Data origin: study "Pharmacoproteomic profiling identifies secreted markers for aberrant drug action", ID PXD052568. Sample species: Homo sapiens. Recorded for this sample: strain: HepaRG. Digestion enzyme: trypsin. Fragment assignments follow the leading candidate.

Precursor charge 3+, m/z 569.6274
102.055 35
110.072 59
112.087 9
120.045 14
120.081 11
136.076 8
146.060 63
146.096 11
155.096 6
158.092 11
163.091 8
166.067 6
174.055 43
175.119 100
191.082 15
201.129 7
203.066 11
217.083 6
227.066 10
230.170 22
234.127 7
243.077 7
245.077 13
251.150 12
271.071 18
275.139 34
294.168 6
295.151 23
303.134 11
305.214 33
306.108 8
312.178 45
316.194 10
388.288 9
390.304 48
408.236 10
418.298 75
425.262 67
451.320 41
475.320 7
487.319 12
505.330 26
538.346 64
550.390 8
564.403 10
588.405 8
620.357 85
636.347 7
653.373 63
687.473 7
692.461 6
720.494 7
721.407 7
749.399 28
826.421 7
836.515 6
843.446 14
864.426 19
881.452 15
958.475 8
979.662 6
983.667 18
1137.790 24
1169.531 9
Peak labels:
E immonium	102.06
H immonium	110.07
R-NH3 immonium	112.09
y1-NH3	158.09
y1	175.12
int SD	203.07
int DE-CO	217.08
int DE-H2O	227.07
int DE	245.08
int IH	251.15
y2-H2O	294.17
y2-NH3	295.15
cleaved tag	305.21
int DW(+3.99)	306.11
y2	312.18
a1	390.30
y3-NH3	408.24
b1	418.30
y3	425.26
b2-H2O	487.32
b2	505.33
y4	538.35
b3	620.36
y5-NH3	636.35
y5	653.37
a4	721.41
b4	749.40
y6-NH3	826.42
y6	843.45
b5	864.43
y7	958.48
b7	1169.53
Best match: (+304.21)-ISDEDW(+3.99)DIIHR
P(correct): 90%
Modified residues: a TMTpro tag on the N-terminus and oxidation to kynurenine on W6
Elemental formula: C68[13C]7H116N18[15N]2O25
Error: +0.4 ppm
Explained intensity: 66%
Bond coverage: 10 of 10
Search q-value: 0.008
Organism: Homo sapiens
Measured neutral mass: 1705.860 Da